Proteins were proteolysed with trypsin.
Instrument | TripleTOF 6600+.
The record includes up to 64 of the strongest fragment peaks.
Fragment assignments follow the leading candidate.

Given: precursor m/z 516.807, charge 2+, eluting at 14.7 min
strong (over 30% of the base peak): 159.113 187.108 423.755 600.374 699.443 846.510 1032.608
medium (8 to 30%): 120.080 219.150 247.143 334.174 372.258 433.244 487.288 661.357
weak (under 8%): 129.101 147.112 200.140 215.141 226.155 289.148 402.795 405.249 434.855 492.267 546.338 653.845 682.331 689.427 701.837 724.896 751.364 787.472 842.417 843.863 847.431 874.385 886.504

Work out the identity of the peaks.
- 147.112: y1 +K
- 372.258: y3 +PK
- 487.288: y4 +D
- 600.374: y5 +I
- 699.443: y6 +V
- 846.510: y7 +F
- 423.755: y7++
- 187.108: b2 +SV
- 334.174: b3 +F
- 433.244: b4 +V
- 546.338: b5 +I
- 661.357: b6 +D
- 886.504: b8 +PK
- 129.101: y1-H2O
- 159.113: a2
- 405.249: a4
- 1032.608: parent
- 219.150: int. VF-CO
- 226.155: int. PK
- 247.143: int. VF
- 120.080: immonium F

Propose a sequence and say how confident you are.
SVFVIDPKK
Confidence in the match: 0.99

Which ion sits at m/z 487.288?
At m/z 487.288: y4, corresponding to the last 4 residues (DPKK), charge 1+.

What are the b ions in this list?
b2, b3, b4, b5, b6 and b8.